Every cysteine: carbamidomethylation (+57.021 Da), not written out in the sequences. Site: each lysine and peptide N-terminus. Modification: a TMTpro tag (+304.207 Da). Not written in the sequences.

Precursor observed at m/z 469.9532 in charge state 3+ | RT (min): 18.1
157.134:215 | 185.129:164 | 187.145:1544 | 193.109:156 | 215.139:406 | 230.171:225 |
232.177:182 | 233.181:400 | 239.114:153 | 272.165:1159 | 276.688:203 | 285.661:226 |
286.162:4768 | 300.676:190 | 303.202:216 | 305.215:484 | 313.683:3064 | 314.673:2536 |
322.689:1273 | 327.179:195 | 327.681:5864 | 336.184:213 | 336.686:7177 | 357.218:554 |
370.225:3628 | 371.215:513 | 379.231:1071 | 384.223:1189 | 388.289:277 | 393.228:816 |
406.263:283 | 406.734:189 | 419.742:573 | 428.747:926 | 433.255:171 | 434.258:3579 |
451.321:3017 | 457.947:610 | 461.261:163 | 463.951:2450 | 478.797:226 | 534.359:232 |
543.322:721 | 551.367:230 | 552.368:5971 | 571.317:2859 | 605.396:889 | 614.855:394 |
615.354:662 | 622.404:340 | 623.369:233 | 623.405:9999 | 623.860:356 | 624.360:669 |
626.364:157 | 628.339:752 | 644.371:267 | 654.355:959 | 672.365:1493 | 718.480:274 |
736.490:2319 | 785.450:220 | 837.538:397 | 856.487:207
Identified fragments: 157.134: IA-CO internal, 185.129: IA internal, 187.145: TI-CO internal, 215.139: TI internal, 239.114: HT internal, 276.688: y2++, 286.162: b2++, 303.202: y3-H2O++, 305.215: tag ion, 327.681: b3-H2O++, 336.686: b3++, 384.223: b4-H2O++, 393.228: b4++, 406.263: a1, 419.742: b5-H2O++, 428.747: b5++, 434.258: b1, 451.321: y1, 463.951: prec-H2O+++, 478.797: y6-H2O++, 534.359: y2-H2O, 543.322: a2, 552.368: y2, 571.317: b2, 605.396: y3-H2O, 623.405: y3, 644.371: a3, 654.355: b3-H2O, 672.365: b3, 718.480: y4-H2O, 736.490: y4, 785.450: b4, 837.538: y5, 856.487: b5
Suggested sequence: EHTIATK
Confidence in the match: secure, 99%
Mods: only the fixed ones
Formula: C50[13C]14H108N12[15N]4O18
Calculated mass: 1406.8379 Da
Precursor mass error: -0.1 ppm
Bonds covered: 6 of 6

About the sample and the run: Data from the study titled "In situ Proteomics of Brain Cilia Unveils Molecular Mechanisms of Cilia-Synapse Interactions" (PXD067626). The sample was sourced from Mus musculus. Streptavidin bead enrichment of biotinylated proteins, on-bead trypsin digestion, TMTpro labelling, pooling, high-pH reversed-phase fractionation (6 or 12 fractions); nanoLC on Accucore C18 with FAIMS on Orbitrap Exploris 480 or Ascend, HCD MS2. The sample: extract: streptavidin-enriched biotinylated proteins; fraction: fraction 5. The digestion used trypsin. Spectra were acquired by HCD fragmentation.